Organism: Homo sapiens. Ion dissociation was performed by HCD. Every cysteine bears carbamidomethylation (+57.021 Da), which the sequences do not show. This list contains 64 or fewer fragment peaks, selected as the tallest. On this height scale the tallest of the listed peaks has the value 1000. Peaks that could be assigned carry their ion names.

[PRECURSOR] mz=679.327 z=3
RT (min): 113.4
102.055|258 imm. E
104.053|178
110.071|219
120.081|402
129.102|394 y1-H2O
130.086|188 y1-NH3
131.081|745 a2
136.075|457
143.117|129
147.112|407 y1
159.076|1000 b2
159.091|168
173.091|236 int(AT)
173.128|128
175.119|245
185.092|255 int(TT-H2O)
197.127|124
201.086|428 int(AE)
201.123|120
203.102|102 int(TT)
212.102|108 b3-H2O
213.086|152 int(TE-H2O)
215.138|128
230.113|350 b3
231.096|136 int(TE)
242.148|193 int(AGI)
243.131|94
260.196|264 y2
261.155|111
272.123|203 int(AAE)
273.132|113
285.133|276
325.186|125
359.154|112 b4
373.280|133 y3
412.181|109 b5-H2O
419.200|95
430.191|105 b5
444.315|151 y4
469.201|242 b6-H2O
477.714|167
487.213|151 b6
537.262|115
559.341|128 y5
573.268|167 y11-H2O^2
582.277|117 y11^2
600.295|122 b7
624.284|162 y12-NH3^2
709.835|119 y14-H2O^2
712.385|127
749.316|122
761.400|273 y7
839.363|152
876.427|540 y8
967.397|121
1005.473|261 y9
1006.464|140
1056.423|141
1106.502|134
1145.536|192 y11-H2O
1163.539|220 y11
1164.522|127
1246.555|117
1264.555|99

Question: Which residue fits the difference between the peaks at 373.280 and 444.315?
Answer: With a residue mass of 71.037, alanine (A) matches the gap of 71.035.

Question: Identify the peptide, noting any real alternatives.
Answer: SAAEAGIATTGTEDSDDALLK
Probability correct: 99%
Other contenders: -